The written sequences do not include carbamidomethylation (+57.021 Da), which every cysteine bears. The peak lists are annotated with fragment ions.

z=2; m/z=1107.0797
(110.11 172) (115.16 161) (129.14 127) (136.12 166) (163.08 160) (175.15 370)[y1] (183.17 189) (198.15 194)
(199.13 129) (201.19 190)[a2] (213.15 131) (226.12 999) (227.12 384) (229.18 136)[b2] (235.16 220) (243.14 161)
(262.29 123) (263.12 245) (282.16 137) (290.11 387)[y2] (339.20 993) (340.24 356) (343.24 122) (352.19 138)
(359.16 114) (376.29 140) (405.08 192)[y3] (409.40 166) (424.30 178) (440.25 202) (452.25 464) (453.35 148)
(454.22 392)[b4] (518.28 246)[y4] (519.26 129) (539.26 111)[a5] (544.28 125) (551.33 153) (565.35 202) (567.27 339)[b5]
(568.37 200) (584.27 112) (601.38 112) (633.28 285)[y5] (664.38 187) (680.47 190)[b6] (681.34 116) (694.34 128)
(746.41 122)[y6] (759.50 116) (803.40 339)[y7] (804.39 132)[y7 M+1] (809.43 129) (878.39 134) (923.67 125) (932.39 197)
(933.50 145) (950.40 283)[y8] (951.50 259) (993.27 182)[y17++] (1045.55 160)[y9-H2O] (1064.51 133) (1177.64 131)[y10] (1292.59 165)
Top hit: DIPQLILENNIFGLDIDDR
Reliability: high, 99%
Alternative assignments: none found
Mods: none
Formula: C98H157N25O33
Calculated mass: 2212.1376 Da
Share of listed intensity explained: 30%
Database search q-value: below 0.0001
Order not fixed by the main ion series: D1-I2, P3-Q4, L7-N9, N10-I11

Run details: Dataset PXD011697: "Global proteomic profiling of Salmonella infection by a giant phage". Sampled organism(s): Salmonella phage SPN3US. Conditions of this sample: material: cells; medium: M9CA medium with glucose. The digestion used trypsin. Note that the instrument was Orbitrap Fusion Lumos. The fragment scans are low resolution (about ±0.5 m/z).